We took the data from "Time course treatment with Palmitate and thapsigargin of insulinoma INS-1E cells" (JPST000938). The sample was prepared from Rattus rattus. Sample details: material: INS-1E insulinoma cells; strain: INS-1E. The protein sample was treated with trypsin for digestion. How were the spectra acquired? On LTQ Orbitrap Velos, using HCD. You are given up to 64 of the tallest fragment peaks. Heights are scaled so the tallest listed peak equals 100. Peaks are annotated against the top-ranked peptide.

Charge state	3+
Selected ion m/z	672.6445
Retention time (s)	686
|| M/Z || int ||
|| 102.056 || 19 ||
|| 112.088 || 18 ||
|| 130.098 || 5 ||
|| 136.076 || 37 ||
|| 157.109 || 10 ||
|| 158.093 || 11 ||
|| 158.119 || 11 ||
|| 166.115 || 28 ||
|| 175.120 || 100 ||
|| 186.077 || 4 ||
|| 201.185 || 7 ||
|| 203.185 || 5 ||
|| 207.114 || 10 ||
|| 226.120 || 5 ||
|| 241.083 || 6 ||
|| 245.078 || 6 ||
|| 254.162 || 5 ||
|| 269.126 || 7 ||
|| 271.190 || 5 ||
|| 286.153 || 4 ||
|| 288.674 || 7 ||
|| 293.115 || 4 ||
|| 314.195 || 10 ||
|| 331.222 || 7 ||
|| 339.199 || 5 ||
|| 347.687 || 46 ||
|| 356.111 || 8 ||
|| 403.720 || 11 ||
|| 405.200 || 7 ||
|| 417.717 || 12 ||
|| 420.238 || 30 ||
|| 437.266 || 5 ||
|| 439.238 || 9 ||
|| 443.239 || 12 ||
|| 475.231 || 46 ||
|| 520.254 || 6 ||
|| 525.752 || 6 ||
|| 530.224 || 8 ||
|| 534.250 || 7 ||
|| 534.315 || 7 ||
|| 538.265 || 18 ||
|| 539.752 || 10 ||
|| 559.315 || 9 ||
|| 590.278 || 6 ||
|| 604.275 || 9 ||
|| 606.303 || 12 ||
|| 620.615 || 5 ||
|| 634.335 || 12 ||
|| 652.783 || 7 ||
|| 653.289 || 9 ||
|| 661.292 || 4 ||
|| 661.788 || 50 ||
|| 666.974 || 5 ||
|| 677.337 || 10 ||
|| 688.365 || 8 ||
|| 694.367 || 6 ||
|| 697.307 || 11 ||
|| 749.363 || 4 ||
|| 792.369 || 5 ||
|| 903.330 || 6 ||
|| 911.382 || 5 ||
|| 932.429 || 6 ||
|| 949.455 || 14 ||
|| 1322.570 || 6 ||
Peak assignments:
| m/z | ion |
|---|---|
| 175.120 | y(1) |
| 331.222 | y(2) |
| 166.115 | y(2)^2 |
| 694.367 | y(5) |
| 347.687 | y(5)^2 |
| 405.200 | y(6)^2 |
| 534.250 | y(8)^2 |
| 420.238 | b(1) |
| 288.674 | b(2)^2 |
| 417.717 | b(4)^2 |
| 949.455 | b(5) |
| 475.231 | b(5)^2 |
| 539.752 | b(6)^2 |
| 604.275 | b(7)^2 |
| 1322.570 | b(8) |
| 661.788 | b(8)^2 |
| 697.307 | b(9)^2 |
| 157.109 | y(1)-H2O |
| 158.093 | y(1)-NH3 |
| 314.195 | y(2)-NH3 |
| 443.239 | y(3)-NH3 |
| 606.303 | y(4)-NH3 |
| 677.337 | y(5)-NH3 |
| 792.369 | y(6)-NH3 |
| 559.315 | b(2)-NH3 |
| 688.365 | b(3)-NH3 |
| 932.429 | b(5)-NH3 |
| 652.783 | b(8)-H2O^2 |
| 666.974 | precursor-NH3^3 |
| 245.078 | int(ED) |
| 286.153 | int(RE) |
| 293.115 | int(YE) |
| 520.254 | int(AYER) |
| 530.224 | int(REED) |
| 102.056 | E immonium |
| 112.088 | R-NH3 immonium |
| 136.076 | Y immonium |
| 653.289 | b(8)-H2O^2+i |
Assignment: (+304.21)-DREEDEEDAYERR - 99%
Modified residues: an iTRAQ 8-plex tag on the N-terminus
Chemical formula: C74[13C]7H126N25[15N]O34
Monoisotopic mass: 2014.9135 Da
Error: -0.9 ppm
Precursor neutral mass: 2014.912 Da